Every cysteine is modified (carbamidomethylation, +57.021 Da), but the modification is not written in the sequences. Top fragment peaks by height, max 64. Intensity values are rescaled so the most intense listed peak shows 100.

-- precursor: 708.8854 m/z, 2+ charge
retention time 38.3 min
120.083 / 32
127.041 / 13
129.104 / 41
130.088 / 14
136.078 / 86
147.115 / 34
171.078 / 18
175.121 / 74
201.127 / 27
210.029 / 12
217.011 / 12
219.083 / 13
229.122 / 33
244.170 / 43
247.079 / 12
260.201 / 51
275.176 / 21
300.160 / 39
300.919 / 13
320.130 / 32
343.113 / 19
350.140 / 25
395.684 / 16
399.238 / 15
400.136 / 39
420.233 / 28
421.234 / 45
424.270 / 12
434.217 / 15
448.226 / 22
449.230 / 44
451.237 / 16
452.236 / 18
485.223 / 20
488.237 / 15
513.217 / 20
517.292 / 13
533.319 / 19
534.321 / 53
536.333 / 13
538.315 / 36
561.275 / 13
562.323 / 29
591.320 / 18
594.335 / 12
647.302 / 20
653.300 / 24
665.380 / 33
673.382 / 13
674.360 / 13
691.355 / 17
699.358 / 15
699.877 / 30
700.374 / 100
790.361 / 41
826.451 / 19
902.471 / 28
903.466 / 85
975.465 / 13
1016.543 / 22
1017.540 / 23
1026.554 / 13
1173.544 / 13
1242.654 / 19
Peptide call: RLENALETVSER
Conf.: 0.90
Theoretical neutral mass: 1415.7369 Da
Explained intensity: 17%
Backbone bonds with an ion: 4 of 11
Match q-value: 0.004
Protein: Sporulation initiation inhibitor protein Soj (CNY62_05855, A0A1D2KG98)
Position in protein: 107-118
Observed mass: 1415.756 Da
Order taken from the database: R1-E3, N4-E7, T8-V9, S10-E11
Fragment annotation: parent-NH3²⁺ 700.374, y1 175.121, parent-H2O²⁺ 699.877, b11 1242.654, b7 826.451, y5 591.320, b3 399.238, b9 1026.554

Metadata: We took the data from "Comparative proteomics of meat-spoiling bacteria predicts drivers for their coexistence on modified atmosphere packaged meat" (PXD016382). Sample details: material: bacterial cells; medium: meat simulation medium; time: exponential growth phase. The digesting enzyme was trypsin. The instrument in this experiment was Q Exactive HF-X; ions were fragmented by HCD.